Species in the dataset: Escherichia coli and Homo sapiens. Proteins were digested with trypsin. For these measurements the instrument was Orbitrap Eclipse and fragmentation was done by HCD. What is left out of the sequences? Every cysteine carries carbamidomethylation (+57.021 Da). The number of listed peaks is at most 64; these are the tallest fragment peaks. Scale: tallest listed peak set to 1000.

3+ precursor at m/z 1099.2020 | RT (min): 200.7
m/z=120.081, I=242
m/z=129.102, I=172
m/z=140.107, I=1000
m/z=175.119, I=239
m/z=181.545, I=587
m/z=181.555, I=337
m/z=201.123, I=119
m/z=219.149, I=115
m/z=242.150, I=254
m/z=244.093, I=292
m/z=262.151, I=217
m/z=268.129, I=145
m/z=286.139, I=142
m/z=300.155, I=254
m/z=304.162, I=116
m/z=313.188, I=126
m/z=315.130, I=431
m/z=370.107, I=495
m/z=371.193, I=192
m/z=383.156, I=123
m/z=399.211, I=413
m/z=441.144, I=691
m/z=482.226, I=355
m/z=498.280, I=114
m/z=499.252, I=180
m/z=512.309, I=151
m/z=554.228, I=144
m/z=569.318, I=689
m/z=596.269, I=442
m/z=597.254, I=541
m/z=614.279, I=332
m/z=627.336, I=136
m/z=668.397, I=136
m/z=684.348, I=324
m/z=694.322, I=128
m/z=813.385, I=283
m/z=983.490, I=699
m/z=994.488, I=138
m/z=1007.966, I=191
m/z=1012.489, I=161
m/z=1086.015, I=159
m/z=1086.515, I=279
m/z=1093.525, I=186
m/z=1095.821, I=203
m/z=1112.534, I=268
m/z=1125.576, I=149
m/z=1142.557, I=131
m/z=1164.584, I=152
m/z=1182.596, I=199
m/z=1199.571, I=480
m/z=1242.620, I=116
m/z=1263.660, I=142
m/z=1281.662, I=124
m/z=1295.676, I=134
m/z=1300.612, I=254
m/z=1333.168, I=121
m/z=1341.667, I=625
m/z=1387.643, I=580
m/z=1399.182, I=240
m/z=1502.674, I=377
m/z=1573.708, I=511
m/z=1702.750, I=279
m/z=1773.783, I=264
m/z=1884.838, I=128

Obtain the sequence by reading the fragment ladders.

A precursor at m/z 1099.2020 with charge 3+ means a neutral mass of 3294.584 Da.

Starting from water plus a proton (19.018), the y series reads from the C-terminus:
y1 175.119: +156.101 = R
y2 262.151: +87.032 = S
y3 399.211: +137.060 = H
y4 498.280: +99.069 = V
y5 569.318: +71.038 = A
y6 684.348: +115.030 = D
y7 813.385: +129.037 = E
y9 983.490: +170.105 = maybe A + V, or G + L/I; order not shown
y10 1112.534: +129.044 = E
y11 1199.571: +87.037 = S
y12 1300.612: +101.041 = T
y13 1387.643: +87.031 = S
y14 1502.674: +115.031 = D
y15 1573.708: +71.034 = A
y16 1702.750: +129.042 = E
y17 1773.783: +71.033 = A
MH+ exceeds the last y ion by 1521.81, corresponding to a gap (residues unknown)

b ladder as read from the N-terminus, with a proton (1.007) as the base:
b2 244.093: +243.086 = maybe D + Q, or E + N, or G + W; order not shown
b3 315.130: +71.037 = A
b(n) 499.252: +184.122 = maybe A + L/I; order not shown
b(n) 614.279: +115.027 = D
b(n) 1012.489: +398.210 = a gap (residues unknown)
b(n) 1125.576: +113.087 = L/I
b(n) 1182.596: +57.020 = G
b(n) 1281.662: +99.066 = V

b 1281.662 plus y 1773.783 differs from the neutral mass plus two protons by 241.15 = maybe L/I + Q; order not shown

Putting the steps together: {243.086}A{184.122}D{398.210}LGV{241.15}AEADSTSE{170.105}EDAVHSR. This is not a full sequence. Each L may be isoleucine.

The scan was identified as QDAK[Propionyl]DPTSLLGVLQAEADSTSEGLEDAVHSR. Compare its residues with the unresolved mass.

Gap 243.086 -> QD (243.086)
Gap 184.122 -> K[Propionyl] (184.121)
Gap 398.210 -> PTSL (398.217)
Gap 241.15 -> LQ (241.143)
Gap 170.105 -> GL (170.106)
The peptide's calculated mass is 3294.585 Da.

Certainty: 90%
Peak labels: y9 = 983.49, y5 = 569.32, y26++ = 1341.67, y13 = 1387.64, b5-NH3 = 597.25, y15 = 1573.71, y11 = 1199.57, b5-H2O = 596.27, b3 = 315.13, y3 = 399.21, y14 = 1502.67, b4-NH3 = 482.23, b5 = 614.28, y6 = 684.35, b2 = 244.09, y7 = 813.39, y16 = 1702.75, y21++ isotope = 1086.52, y10 = 1112.53, y17 = 1773.78, y12 = 1300.61, int(LQ) = 242.15, int(K[Propionyl]D) = 300.16, y27++ = 1399.18, y1 = 175.12, y2 = 262.15, b11 = 1182.60, int(DAK[Propionyl]) = 371.19, y19++ = 1007.97, precursor-NH3+++ = 1093.53, b4 = 499.25, b9 = 1012.49, y21++ = 1086.02, b11-H2O = 1164.58, int(PTSLL) = 512.31, b10 = 1125.58, int(PTS-H2O) = 268.13, int(PTS) = 286.14, b12-H2O = 1263.66, b9-H2O = 994.49, y22++ = 1142.56, y13++ = 694.32, y18-NH3 = 1884.84, int(LQA) = 313.19, b12 = 1281.66, int(SL) = 201.12, y24++ = 1242.62, y4 = 498.28